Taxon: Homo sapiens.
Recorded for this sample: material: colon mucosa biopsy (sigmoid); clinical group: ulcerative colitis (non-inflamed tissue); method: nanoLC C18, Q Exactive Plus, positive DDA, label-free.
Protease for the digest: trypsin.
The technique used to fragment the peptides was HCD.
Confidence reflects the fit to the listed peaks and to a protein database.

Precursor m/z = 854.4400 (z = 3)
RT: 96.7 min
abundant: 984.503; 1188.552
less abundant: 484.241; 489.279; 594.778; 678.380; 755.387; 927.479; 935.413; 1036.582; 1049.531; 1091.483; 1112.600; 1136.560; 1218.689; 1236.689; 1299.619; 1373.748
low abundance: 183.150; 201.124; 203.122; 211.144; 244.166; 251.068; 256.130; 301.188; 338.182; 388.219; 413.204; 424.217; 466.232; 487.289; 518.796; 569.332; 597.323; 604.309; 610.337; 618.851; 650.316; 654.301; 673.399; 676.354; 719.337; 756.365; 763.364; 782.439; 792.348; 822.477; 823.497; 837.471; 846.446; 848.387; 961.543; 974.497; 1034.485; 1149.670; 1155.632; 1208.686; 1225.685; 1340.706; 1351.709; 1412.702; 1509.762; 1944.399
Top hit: VPREQIVVDLSHPGVSEDDQVSR
Estimated confidence: 99%
Chemical formula: C108H177N33O39 | Calculated monoisotopic mass: 2560.2881 Da | Explained intensity: 51% | Species: Homo sapiens
Fragment matches:
m/z 489.28: y4
m/z 604.31: y5
m/z 719.34: y6
m/z 848.39: y7
m/z 935.41: y8
m/z 1034.49: y9
m/z 1091.48: y10
m/z 1188.55: y11
m/z 594.78: y11++
m/z 763.36: y14++
m/z 610.34: b5
m/z 822.48: b7
m/z 1036.58: b9
m/z 518.80: b9++
m/z 1149.67: b10
m/z 1236.69: b11
m/z 618.85: b11++
m/z 1373.75: b12
m/z 654.30: y12-H2O++
m/z 1218.69: b11-H2O
m/z 678.38: b12-H2O++
m/z 201.12: LS internal
m/z 338.18: LSH internal